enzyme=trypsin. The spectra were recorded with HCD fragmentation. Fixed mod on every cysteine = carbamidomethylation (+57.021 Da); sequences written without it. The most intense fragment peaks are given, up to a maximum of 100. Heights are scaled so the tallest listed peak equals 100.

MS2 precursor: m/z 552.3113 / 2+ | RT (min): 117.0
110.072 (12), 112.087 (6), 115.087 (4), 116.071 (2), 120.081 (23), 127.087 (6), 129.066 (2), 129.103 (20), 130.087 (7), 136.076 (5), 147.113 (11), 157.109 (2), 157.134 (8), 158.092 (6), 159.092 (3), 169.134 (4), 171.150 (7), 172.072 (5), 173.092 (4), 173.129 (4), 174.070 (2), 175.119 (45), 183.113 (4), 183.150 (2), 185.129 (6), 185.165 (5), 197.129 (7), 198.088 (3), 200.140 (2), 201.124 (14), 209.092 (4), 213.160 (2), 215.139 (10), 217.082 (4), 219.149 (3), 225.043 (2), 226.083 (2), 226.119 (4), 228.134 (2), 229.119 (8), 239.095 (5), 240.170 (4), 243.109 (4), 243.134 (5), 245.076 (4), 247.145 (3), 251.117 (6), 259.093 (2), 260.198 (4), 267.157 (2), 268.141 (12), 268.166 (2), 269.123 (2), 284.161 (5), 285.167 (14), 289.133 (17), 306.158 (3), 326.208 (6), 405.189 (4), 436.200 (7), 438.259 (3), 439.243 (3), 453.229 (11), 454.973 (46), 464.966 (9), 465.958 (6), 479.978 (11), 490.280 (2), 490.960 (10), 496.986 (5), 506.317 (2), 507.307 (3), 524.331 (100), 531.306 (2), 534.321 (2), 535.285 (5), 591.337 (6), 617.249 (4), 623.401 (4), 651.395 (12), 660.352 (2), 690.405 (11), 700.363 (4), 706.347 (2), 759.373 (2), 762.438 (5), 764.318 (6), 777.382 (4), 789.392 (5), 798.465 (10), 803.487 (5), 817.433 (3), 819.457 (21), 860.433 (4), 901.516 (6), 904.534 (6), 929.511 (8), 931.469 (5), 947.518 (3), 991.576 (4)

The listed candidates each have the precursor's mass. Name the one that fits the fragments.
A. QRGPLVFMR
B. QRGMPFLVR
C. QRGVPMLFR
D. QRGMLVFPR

It's A: QRGPLVFMR.

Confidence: 99%
Annotation: y1 175.119, imm. F 120.081, y7 819.457, y2-17 289.133, b2 285.167, b2-17 268.141, b6 651.395, y3 453.229, b7 798.465, b8 929.511, y3-17 436.200, a8 901.516, imm. R-17 112.087, y1-17 158.092, y6 762.438, a6 623.401, y2 306.158, b4 439.243, b5-18 534.321, y1-18 157.109, int. GPL 268.166, b2-18 267.157